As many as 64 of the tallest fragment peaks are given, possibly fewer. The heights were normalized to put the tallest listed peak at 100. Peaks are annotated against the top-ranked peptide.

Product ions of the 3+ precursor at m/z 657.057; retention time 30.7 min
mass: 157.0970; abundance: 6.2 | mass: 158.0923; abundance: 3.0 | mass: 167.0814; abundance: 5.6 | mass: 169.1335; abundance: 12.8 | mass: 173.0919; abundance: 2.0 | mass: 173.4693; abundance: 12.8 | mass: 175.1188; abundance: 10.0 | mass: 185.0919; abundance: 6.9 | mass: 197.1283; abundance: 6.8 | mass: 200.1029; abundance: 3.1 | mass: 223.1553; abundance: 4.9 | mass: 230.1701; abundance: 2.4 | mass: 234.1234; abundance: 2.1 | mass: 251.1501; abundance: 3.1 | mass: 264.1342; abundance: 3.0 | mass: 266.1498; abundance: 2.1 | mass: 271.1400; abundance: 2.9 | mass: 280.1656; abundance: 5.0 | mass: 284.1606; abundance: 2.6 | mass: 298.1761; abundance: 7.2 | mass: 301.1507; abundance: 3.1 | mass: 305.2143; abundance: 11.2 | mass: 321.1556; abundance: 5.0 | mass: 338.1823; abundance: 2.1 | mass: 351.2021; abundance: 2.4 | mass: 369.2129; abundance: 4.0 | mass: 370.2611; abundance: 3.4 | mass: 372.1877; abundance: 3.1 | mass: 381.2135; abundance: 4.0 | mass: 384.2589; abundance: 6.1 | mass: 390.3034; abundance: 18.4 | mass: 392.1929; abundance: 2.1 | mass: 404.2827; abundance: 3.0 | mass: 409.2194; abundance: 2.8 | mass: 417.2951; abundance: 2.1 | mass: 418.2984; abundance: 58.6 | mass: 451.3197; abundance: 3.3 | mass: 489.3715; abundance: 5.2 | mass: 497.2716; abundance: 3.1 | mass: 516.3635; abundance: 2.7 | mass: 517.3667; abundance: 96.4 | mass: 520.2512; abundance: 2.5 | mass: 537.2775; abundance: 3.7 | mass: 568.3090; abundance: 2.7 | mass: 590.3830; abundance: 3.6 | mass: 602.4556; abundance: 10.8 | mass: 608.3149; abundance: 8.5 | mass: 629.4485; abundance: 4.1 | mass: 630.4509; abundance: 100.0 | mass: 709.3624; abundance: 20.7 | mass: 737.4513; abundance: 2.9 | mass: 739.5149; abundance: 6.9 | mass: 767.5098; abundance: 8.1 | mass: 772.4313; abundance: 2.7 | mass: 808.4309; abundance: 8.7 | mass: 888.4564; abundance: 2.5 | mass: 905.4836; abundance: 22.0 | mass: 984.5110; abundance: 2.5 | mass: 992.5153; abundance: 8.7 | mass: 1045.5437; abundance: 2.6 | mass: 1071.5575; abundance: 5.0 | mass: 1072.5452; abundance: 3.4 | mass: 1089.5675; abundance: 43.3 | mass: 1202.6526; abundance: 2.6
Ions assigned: internal-PS-CO (157.0970), y1-NH3 (158.0923), internal-PS-H2O (167.0814), internal-PV-CO (169.1335), internal-TA (173.0919), y1 (175.1188), internal-PS (185.0919), internal-PV (197.1283), internal-AQ (200.1029), internal-LH-CO (223.1553), internal-LH (251.1501), internal-SPV-H2O (266.1498), internal-AQA (271.1400), internal-LPS-H2O (280.1656), internal-SPV (284.1606), internal-LPS (298.1761), internal-TAQ (301.1507), tag ion (305.2143), y2-NH3 (321.1556), y2 (338.1823), internal-PVTA (369.2129), internal-TAQA (372.1877), internal-PSPV (381.2135), b4 2+ (384.2589), a1 (390.3034), y3-NH3 (392.1929), y3 (409.2194), b1 (418.2984), a2 (489.3715), internal-PVTAQ (497.2716), b2 (517.3667), y4-NH3 (520.2512), y4 (537.2775), internal-PVTAQA (568.3090), a3 (602.4556), y5 (608.3149), b3 (630.4509), y6 (709.3624), a4 (739.5149), b4 (767.5098), y7 (808.4309), y8-NH3 (888.4564), y8 (905.4836), y9 (992.5153), y10-H2O (1071.5575), y10-NH3 (1072.5452), y10 (1089.5675), y11 (1202.6526)
Likeliest peptide: [+304.2054]-IVLHLPSPVTAQAYR
P(correct): 0.99
Runners-up: none
Modifications: an iTRAQ 8-plex tag on the N-terminus; Chemical formula: C84[13C]7H149N24[15N]O23; Cleavages seen: 14 of 14; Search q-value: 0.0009; Protein match: Elongation factor 2 (EFT1, P32324); Residues: 338-352; Observed mass: 1968.149 Da; Specificity: one end was not made by the enzyme

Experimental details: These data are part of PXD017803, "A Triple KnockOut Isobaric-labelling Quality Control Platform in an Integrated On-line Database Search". Derived from Saccharomyces cerevisiae. Digestion protease: trypsin. These are HCD spectra.